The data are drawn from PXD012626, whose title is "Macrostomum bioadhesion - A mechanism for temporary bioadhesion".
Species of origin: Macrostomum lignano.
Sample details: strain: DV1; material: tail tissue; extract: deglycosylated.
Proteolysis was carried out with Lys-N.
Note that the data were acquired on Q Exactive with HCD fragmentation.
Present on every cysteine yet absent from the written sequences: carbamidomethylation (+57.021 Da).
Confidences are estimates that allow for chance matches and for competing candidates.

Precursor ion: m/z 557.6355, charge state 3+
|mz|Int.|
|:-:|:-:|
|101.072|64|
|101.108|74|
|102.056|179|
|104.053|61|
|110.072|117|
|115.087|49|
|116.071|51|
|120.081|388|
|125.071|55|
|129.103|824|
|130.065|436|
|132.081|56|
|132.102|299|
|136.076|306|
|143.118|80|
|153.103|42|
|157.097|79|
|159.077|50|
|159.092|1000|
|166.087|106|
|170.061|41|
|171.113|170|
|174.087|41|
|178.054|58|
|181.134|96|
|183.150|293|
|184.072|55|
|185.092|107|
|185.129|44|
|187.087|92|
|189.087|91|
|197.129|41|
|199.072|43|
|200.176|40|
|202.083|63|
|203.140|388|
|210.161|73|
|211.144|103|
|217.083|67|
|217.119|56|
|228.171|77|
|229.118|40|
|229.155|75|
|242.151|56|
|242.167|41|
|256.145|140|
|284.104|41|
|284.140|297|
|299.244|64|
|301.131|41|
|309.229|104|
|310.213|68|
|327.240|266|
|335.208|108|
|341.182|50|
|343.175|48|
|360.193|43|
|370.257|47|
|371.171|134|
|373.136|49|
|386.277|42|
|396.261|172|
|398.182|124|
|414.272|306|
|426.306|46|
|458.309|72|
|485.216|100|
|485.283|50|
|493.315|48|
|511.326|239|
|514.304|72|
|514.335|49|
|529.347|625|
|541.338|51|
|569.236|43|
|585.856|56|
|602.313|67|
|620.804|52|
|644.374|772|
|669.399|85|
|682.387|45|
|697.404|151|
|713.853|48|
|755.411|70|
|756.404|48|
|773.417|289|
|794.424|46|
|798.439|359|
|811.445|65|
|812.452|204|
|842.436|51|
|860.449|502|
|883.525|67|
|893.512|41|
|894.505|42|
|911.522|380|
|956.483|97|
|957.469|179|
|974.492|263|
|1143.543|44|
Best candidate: KVVSPWNSEDARGLL
Est. probability: 99%
Alternative assignments: none close
Modified residues: none
Calculated mass: 1669.8788 Da
Mass error: +3.5 ppm
Share of listed intensity explained: 58%
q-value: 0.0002
Assignments: 159.092: Imm-W; 644.374: y6; 529.347: y5; 860.449: y8; 414.272: b4; 132.102: y1; 284.140: internal PW; 773.417: y7; 327.240: b3; 974.492: y9; 511.326: b5; 102.056: Imm-E; 957.469: y9-NH3; 396.261: b4-H2O; 171.113: internal GL; 697.404: b6; 256.145: internal PW-CO; 371.171: internal SPW; 398.182: internal PWN; 185.092: internal SP; 309.229: b3-H2O; 211.144: b2-NH3; 485.216: internal SPWN; 956.483: y9-H2O; 189.087: internal SE-CO; 143.118: internal GL-CO; 157.097: internal SP-CO; 228.171: b2; 101.108: a1; 210.161: b2-H2O; 458.309: y4; 755.411: y7-H2O; 310.213: b3-NH3; 217.083: internal SE; 811.445: b7; 299.244: a3; 202.083: internal NS; 184.072: internal NS-H2O; 620.804: y11-NH3 2+; 842.436: y8-H2O; 713.853: b13 2+; 493.315: b5-H2O; 343.175: internal DAR; 794.424: b7-NH3; 1143.543: y10-NH3; 199.072: internal SE-H2O; 386.277: a4; 174.087: internal NS-CO; 301.131: internal WN; 200.176: a2